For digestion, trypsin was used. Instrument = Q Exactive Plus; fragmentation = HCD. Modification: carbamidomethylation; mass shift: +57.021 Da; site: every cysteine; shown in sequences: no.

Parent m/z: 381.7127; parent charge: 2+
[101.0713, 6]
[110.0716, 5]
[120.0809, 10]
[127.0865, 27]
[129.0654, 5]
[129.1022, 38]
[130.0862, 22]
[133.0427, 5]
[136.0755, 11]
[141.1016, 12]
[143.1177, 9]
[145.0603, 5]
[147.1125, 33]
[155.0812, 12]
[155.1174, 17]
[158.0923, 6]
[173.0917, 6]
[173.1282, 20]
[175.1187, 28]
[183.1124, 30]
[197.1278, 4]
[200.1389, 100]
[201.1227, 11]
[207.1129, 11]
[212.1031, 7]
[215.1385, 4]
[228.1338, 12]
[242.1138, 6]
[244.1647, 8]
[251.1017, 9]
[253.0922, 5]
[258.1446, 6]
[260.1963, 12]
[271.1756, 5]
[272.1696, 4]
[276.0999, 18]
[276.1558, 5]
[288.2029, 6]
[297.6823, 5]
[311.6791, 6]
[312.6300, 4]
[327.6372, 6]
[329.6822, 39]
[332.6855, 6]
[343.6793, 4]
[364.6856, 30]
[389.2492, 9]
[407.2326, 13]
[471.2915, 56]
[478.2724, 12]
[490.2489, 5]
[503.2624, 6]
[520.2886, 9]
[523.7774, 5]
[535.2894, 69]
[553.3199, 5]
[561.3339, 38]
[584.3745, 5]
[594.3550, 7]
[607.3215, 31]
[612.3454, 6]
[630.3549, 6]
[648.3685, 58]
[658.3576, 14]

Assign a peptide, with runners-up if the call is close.
NLGAM(+15.99)LK (0.99)

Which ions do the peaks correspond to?
129.1022 y1-H2O; 130.0862 y1-NH3; 147.1125 y1; 200.1389 a2; 228.1338 b2; 260.1963 y2; 276.0999 GAM(+15.99) internal; 407.2326 y3; 471.2915 y5-CH4SO; 478.2724 y4; 535.2894 y5; 584.3745 y6-CH4SO; 648.3685 y6

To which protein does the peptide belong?
Large ribosomal subunit protein uL4 C-terminal domain-containing protein (AXG93_2779s1090, A0A176W4M1), residues 323 to 329.

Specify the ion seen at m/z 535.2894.
The annotation at m/z 535.2894 is y5, which stands for the last 5 residues (GAMLK), charge 1+.